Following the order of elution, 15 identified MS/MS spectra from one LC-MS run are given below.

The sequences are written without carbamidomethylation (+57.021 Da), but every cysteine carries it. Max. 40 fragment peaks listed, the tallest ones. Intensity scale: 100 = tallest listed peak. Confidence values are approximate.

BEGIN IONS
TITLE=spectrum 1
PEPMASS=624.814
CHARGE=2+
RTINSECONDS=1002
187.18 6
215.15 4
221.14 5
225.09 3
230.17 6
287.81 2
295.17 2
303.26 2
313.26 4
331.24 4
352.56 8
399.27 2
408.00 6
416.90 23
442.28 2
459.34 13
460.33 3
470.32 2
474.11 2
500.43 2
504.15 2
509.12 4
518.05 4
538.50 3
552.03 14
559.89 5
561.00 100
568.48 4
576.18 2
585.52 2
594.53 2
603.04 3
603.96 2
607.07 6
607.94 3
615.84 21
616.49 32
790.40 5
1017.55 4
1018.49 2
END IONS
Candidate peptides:
1. LTSDEEDRRK 0.99
Protein: Uncharacterized protein (Tb11.47.0024, Q387C7) | Location: 175-184
Identified fragments: 187.18: a2, 215.15: b2, 303.26: y2, 399.27: b4-H2O, 416.90: y6^2, 442.28: y3-NH3, 459.34: y3, 460.33: y3 iso1, 552.03: b9^2, 568.48: y9^2, 615.84: precursor-H2O^2, 790.40: b7, 1017.55: y8-NH3, 1018.49: y8-NH3 iso1

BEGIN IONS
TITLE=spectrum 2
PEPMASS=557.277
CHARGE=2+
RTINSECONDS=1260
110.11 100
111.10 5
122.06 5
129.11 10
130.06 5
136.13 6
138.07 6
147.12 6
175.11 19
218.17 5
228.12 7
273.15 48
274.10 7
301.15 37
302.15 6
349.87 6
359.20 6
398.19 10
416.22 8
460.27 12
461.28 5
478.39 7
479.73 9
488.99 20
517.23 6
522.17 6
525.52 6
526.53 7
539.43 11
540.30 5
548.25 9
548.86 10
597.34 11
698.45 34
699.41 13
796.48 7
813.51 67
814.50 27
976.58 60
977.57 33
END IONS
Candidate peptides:
1. HYDTHTAIR 0.99
Protein: Uncharacterized protein (Tb11.01.6320, Q381W5) | Location: 454-462
Identified fragments: 136.13: immonium Y, 175.11: y1, 273.15: a2, 301.15: b2, 349.87: y6^2, 359.20: y3, 398.19: b3-H2O, 416.22: b3, 460.27: y4, 461.28: y4 iso1, 479.73: y8-H2O^2, 488.99: y8^2, 517.23: b4, 548.25: precursor-H2O^2, 597.34: y5, 698.45: y6, 699.41: y6 iso1, 796.48: y7-NH3, 813.51: y7, 814.50: y7 iso1, 976.58: y8, 977.57: y8 iso1

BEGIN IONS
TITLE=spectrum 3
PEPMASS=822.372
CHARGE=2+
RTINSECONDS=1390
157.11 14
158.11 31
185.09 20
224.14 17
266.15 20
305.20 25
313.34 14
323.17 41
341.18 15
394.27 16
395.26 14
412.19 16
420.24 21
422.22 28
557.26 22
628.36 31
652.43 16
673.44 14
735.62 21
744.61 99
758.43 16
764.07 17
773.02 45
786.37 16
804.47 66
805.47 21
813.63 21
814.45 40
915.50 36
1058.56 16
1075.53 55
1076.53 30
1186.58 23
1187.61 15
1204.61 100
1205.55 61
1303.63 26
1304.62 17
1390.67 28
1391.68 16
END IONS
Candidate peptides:
1. VGPSVECTGEAHDGTK 0.99
Protein: RanBP2-type domain-containing protein (Tb10.70.1120, Q38B22) | Location: 373-388
Identified fragments: 157.11: b2, 305.20: y3, 313.34: a4, 323.17: b4-H2O, 341.18: b4, 420.24: y4, 422.22: b5-H2O, 557.26: y5, 628.36: y6, 652.43: y12^2, 735.62: y14-H2O^2, 744.61: y14^2, 764.07: y15-H2O^2, 773.02: y15^2, 813.63: precursor-H2O^2, 814.45: y8, 915.50: y9, 1058.56: y10-NH3, 1075.53: y10, 1076.53: y10 iso1, 1186.58: y11-H2O, 1187.61: y11-H2O iso1, 1204.61: y11, 1205.55: y11 iso1, 1303.63: y12, 1304.62: y12 iso1, 1390.67: y13, 1391.68: y13 iso1

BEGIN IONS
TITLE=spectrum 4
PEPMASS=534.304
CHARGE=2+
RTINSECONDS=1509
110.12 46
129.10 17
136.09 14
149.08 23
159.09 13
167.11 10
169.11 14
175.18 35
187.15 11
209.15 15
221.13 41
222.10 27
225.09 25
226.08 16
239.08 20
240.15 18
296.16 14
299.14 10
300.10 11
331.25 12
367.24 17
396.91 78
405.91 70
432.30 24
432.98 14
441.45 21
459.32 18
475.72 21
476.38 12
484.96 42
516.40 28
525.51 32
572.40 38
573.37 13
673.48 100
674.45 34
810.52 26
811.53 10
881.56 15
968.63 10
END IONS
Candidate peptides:
1. VSAHTLQGVR 0.99
Protein: Uncharacterized protein (Tb06.4M18.830, Q584R8) | Location: 399-408
Identified fragments: 110.12: immonium H, 159.09: a2, 169.11: b2-H2O, 175.18: y1, 187.15: b2, 331.25: y3, 367.24: a4, 396.91: y7-H2O^2, 405.91: y7^2, 432.30: y8-H2O^2, 459.32: y4, 484.96: y9^2, 525.51: precursor-H2O^2, 572.40: y5, 573.37: y5 iso1, 673.48: y6, 674.45: y6 iso1, 810.52: y7, 811.53: y7 iso1, 881.56: y8, 968.63: y9

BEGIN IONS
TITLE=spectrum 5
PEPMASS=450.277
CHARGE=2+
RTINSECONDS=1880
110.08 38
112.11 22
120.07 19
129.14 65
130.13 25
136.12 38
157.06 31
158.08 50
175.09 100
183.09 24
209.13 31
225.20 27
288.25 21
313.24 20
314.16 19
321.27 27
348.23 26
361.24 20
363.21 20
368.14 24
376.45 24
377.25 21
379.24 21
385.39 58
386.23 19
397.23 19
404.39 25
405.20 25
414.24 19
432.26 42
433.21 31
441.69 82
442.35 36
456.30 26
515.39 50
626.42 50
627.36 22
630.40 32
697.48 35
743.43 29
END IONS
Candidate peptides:
1. RLDALGVR 0.99
Protein: NADH dehydrogenase (Tb10.6k15.0960, Q38A31) | Location: 242-249
Identified fragments: 129.14: a1, 157.06: y1-H2O, 175.09: y1, 313.24: y3-H2O, 368.14: b3-NH3, 385.39: b3, 386.23: b3 iso1, 441.69: precursor-H2O^2, 456.30: b4, 515.39: y5, 626.42: b6, 627.36: b6 iso1, 630.40: y6, 743.43: y7

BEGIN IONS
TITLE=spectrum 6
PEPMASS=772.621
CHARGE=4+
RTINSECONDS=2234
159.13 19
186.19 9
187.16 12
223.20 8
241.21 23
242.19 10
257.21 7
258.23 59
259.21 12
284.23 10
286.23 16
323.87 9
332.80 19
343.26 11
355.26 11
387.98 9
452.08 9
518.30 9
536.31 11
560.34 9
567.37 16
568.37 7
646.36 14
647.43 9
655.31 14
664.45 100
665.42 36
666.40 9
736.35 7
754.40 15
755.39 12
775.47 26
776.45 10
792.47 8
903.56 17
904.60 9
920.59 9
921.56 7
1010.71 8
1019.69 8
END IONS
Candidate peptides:
1. WVGLNDESNSGSHINQQSTLQQPPDAHK 0.90
Protein: G domain-containing protein (Tb11.03.0660, Q387K3) | Location: 65-92
Identified fragments: 159.13: immonium W, 258.23: a2, 284.23: y2, 286.23: b2, 332.80: y6^2, 343.26: b3, 355.26: y3, 567.37: y5, 568.37: y5 iso1, 646.36: y6-H2O, 664.45: y6, 665.42: y6 iso1, 775.47: y7-NH3, 776.45: y7-NH3 iso1, 792.47: y7, 903.56: y8-NH3, 904.60: y8-NH3 iso1, 920.59: y8

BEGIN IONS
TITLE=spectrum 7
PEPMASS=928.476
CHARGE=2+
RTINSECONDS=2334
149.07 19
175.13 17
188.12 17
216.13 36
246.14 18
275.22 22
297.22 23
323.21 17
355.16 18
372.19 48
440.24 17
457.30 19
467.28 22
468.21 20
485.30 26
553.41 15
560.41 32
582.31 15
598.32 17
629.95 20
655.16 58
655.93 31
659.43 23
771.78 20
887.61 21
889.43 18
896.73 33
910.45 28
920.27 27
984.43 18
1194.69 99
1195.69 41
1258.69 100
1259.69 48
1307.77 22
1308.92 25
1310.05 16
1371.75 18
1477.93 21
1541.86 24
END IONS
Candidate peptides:
1. NTVGLLPAHM[+15.9949]WETDKK 0.90
Protein: Uncharacterized protein (30M24.380, Q586P5) | Location: 1140-1155
Identified fragments: 188.12: a2, 216.13: b2, 275.22: y2, 297.22: b3-H2O, 355.16: b4-NH3, 372.19: b4, 457.30: a5, 467.28: b5-H2O, 485.30: b5, 598.32: b6, 629.95: y10^2, 920.27: precursor-NH3^2, 1258.69: y10, 1259.69: y10 iso1, 1371.75: y11, 1541.86: y13

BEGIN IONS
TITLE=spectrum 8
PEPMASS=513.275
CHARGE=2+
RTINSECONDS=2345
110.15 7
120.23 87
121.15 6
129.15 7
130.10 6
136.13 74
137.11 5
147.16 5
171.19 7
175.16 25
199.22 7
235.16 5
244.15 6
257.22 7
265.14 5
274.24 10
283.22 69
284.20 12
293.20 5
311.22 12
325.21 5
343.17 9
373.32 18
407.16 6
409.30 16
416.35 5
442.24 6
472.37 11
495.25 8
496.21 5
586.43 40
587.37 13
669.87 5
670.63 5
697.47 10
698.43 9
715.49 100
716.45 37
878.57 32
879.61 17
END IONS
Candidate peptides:
1. FYENVVVR 0.99
Protein: Uncharacterized protein (Tb09.160.4750, Q38ET1) | Location: 298-305
Identified fragments: 136.13: immonium Y, 175.16: y1, 257.22: y2-NH3, 274.24: y2, 283.22: a2, 293.20: b2-H2O, 311.22: b2, 373.32: y3, 472.37: y4, 586.43: y5, 587.37: y5 iso1, 697.47: y6-H2O, 715.49: y6, 716.45: y6 iso1, 878.57: y7, 879.61: y7 iso1

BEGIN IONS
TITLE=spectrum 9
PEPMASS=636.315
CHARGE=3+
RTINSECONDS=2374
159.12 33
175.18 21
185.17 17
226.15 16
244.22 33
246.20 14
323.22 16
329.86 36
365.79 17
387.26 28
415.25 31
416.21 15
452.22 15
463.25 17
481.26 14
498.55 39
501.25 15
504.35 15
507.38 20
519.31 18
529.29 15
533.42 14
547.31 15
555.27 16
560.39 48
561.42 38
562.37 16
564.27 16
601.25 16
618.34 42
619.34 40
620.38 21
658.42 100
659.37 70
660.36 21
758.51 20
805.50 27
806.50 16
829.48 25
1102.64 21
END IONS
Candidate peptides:
1. SQGDRDVATTAFPGPYPK 0.90
Protein: Uncharacterized protein (Tb08.10K10.250, Q57YT8) | Location: 17-34
Identified fragments: 226.15: y2-H2O, 244.22: y2, 329.86: y6^2, 415.25: b8^2, 504.35: y4, 507.38: b10-H2O^2 or y14^3, 561.42: y5, 562.37: y5 iso1, 658.42: y6, 758.51: b7, 805.50: y7, 806.50: y7 iso1, 829.48: b8, 1102.64: b11

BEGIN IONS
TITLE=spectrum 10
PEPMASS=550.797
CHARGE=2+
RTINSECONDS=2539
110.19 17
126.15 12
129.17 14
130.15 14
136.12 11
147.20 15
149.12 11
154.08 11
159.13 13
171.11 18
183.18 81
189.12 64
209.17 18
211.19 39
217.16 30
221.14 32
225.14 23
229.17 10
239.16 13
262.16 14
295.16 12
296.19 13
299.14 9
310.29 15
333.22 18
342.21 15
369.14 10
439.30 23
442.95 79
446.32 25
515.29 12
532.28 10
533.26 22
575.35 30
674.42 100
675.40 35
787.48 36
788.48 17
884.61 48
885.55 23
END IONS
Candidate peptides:
1. SEPIVELADK 0.99
Protein: 3-hydroxyacyl-CoA dehydrogenase C-terminal domain-containing protein (Tb10.70.3190, Q38BJ2) | Location: 373-382
Identified fragments: 129.17: y1-H2O, 147.20: y1, 189.12: a2, 217.16: b2, 262.16: y2, 296.19: b3-H2O, 333.22: y3, 442.95: y8^2, 446.32: y4, 575.35: y5, 674.42: y6, 675.40: y6 iso1, 787.48: y7, 788.48: y7 iso1, 884.61: y8, 885.55: y8 iso1

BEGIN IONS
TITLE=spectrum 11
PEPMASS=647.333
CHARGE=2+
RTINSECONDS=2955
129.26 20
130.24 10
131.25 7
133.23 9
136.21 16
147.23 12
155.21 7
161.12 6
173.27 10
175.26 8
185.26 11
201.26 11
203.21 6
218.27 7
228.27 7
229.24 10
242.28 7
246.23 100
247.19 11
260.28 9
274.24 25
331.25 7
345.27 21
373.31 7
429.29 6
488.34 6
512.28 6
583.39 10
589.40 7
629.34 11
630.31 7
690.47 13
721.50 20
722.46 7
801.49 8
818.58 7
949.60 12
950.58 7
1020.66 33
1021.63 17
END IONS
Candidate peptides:
1. CIAMQTTDLLK 0.99
Protein: ATP synthase subunit beta, mitochondrial (Tb427.03.1380, Q9GPE9) | Location: 87-97
Identified fragments: 129.26: y1-H2O, 133.23: a1, 147.23: y1, 242.28: y2-H2O, 246.23: a2, 260.28: y2, 274.24: b2, 345.27: b3, 373.31: y3, 488.34: y4, 589.40: y5, 690.47: y6, 801.49: y7-NH3, 818.58: y7, 949.60: y8, 950.58: y8 iso1, 1020.66: y9, 1021.63: y9 iso1

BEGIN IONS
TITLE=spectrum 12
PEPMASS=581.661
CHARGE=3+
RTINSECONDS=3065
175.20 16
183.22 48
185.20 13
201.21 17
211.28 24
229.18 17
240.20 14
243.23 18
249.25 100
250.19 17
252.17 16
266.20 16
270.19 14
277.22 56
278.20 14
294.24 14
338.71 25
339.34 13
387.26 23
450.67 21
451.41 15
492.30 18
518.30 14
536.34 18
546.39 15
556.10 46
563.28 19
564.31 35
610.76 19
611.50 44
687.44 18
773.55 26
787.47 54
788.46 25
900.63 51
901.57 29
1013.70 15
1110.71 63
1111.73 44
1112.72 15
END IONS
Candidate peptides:
1. YLVEQPILGTHFVAR 0.99
Protein: REH2 DRSM domain-containing protein (Tb03.26J7.370, Q580M1) | Location: 1173-1187
Identified fragments: 175.20: y1, 229.18: y2-NH3, 249.25: a2, 277.22: b2, 338.71: y9^3, 450.67: y8^2 or y12-H2O^3, 492.30: y4, 556.10: y10^2, 787.47: y7, 788.46: y7 iso1, 900.63: y8, 901.57: y8 iso1, 1013.70: y9 or b9, 1110.71: y10, 1111.73: y10 iso1

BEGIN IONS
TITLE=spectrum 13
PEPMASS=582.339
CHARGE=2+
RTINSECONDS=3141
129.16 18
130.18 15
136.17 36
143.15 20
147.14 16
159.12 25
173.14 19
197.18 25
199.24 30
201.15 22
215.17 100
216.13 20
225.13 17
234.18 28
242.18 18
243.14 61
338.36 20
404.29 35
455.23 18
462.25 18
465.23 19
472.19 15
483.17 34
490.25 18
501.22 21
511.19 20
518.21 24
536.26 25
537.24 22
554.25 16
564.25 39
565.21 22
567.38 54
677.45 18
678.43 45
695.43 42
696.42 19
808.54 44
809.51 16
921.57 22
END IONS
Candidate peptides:
1. ELLIQYGLSK 0.99
Protein: DUF4460 domain-containing protein (Tb09.160.1280, Q38FQ8) | Location: 334-343
Identified fragments: 129.16: y1-H2O, 136.17: immonium Y, 147.14: y1, 215.17: a2, 225.13: b2-H2O, 234.18: y2, 243.14: b2, 338.36: b3-H2O, 404.29: y4, 567.38: y5, 678.43: y6-NH3, 695.43: y6, 696.42: y6 iso1, 808.54: y7, 809.51: y7 iso1, 921.57: y8

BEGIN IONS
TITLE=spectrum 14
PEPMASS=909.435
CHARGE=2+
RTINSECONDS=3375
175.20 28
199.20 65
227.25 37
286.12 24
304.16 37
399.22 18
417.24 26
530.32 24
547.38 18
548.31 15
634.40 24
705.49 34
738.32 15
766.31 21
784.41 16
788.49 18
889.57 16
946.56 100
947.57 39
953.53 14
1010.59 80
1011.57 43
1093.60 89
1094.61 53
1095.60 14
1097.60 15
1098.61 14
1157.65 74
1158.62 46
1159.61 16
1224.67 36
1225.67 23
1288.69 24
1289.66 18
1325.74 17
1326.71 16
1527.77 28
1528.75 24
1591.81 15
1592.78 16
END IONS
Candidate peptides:
1. LLSDTMFGTM[+15.9949]ASCVIR 0.99
Protein: RNA-editing substrate-binding complex 8 protein HEAT repeats domain-containing protein (Tb10.6k15.0150, Q389W4) | Location: 314-329
Identified fragments: 175.20: y1, 199.20: a2, 227.25: b2, 530.32: b5, 547.38: y4, 634.40: y5, 705.49: y6, 953.53: y8, 1010.59: y9, 1011.57: y9 iso1, 1157.65: y10, 1158.62: y10 iso1, 1288.69: y11, 1289.66: y11 iso1, 1591.81: y14, 1592.78: y14 iso1

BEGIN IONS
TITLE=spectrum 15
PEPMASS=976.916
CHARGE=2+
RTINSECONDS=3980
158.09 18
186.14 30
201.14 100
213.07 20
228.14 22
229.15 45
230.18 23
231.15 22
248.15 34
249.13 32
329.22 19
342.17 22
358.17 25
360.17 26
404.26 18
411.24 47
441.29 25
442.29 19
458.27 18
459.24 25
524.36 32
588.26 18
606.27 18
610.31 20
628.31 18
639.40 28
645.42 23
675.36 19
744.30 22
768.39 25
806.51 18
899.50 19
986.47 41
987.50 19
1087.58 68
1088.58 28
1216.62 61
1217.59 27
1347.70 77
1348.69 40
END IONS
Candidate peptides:
1. DIETM[+15.9949]METSMEDLYTK 0.99
Protein: Complex 1 LYR protein domain-containing protein (Tb10.61.1790, Q388C0) | Location: 403-418
Identified fragments: 201.14: a2, 229.15: b2, 248.15: y2, 358.17: b3, 411.24: y3, 441.29: b4-H2O, 459.24: b4, 524.36: y4, 588.26: b5-H2O, 606.27: b5, 639.40: y5, 768.39: y6, 899.50: y7, 986.47: y8, 987.50: y8 iso1, 1087.58: y9, 1088.58: y9 iso1, 1216.62: y10, 1217.59: y10 iso1, 1347.70: y11, 1348.69: y11 iso1

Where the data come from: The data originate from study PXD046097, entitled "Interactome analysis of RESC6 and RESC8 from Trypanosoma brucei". The sample is from Trypanosoma brucei. Recorded for this sample: strain: procyclic form 29-13; material: mitochondrial extract; extract: streptavidin pulldown of biotinylated proteins; genotype: RESC8-TurboID, RESC14 RNAi. The protein sample was treated with trypsin for digestion. Instrument: Orbitrap Fusion Lumos, HCD. Expect fragment mass errors of up to 0.5 m/z.